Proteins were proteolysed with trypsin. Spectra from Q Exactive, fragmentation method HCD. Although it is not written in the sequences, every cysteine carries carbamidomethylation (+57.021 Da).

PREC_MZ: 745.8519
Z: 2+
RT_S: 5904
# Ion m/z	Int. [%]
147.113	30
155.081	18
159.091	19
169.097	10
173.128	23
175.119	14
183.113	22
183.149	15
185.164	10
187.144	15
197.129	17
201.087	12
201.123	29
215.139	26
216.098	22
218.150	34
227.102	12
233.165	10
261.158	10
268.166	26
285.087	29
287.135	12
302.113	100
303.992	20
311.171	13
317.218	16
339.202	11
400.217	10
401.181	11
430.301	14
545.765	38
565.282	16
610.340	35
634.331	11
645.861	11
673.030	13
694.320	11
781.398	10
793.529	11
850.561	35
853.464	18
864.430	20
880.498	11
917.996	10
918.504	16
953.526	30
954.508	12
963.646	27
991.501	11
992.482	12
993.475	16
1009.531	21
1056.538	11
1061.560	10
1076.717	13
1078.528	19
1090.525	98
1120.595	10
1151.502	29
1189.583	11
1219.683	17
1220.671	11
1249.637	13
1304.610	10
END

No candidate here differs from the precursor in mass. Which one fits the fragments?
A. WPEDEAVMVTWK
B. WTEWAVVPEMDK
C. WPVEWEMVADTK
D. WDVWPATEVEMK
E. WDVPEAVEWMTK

Answer: E
The b and y ions that match come to 3 for A, 2 for B, 2 for C, 7 for D and 11 for E.

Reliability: confident, 99%
Interpreted peaks: 147.113 y1; 565.282 y4; 694.320 y5; 864.430 y7; 993.475 y8; 1090.525 y9; 545.765 y9(2+); 1189.583 y10; 1304.610 y11; 302.113 b2; 401.181 b3; 159.091 immonium W
Likely co-fragmented peptide: ISQAEEEDQQLLGHLLLVAK/3 at m/z 745.41, with 201.123 b2; 218.150 y2; 317.218 y3; 400.217 b4; 430.301 y4; 793.529 y7; 1076.717 y10